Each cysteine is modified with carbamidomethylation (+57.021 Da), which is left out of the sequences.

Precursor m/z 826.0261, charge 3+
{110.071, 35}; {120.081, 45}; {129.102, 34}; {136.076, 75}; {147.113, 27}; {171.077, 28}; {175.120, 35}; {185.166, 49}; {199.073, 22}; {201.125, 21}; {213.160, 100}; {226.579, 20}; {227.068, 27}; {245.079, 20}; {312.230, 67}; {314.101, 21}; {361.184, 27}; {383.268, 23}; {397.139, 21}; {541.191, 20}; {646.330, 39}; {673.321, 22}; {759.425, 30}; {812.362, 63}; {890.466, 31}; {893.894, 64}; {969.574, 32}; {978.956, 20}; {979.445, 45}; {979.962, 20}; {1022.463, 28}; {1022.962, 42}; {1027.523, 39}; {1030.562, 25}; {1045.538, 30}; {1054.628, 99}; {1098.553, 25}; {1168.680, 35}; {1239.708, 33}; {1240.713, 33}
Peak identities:
175.12 y1+
361.18 y3+
646.33 y5+
759.43 y6+
890.47 y7+
1027.52 y8+
1098.55 y9+
673.32 y11++
812.36 y13++
893.89 y14++
978.96 y16++
1022.46 y17++
245.08 b2+
227.07 b2-H2O+
314.10 b3-H2O+
110.07 imm(H)
136.08 imm(Y)
1022.96 y17++ isotope
Peptide: EDSTSGLYYDCSAHMLWVGER
Confidence in the match: confident
Close rivals: none close
Chemical formula: C106H154N28O37S2
Theoretical neutral mass: 2475.0471 Da
Error: +3.8 ppm
Share of listed intensity explained: 44%
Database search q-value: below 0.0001
Precursor neutral mass: 2475.056 Da
Looks chimeric with: VLVVANPANTNALILK [z=2] - y1+ 147.11, b2+ 213.16, b3+ 312.23, y10+ 1054.63, y11+ 1168.68, y12+ 1239.71

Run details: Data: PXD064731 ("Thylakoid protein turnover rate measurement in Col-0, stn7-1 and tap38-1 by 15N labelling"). Taxonomy: Arabidopsis thaliana. The study asks how state transitions affect thylakoid protein turnover in Arabidopsis. In vivo 15N labelling was used to measure turnover rates in wild type Col-0 and in stn7-1 and tap38-1 knockout mutants, which are locked in State I and State II respectively. Only two wild-type runs, at labelling time points T0 and T1, are present here. The protease used was trypsin. The instrument was Orbitrap Exploris 240, and the fragmentation method was HCD.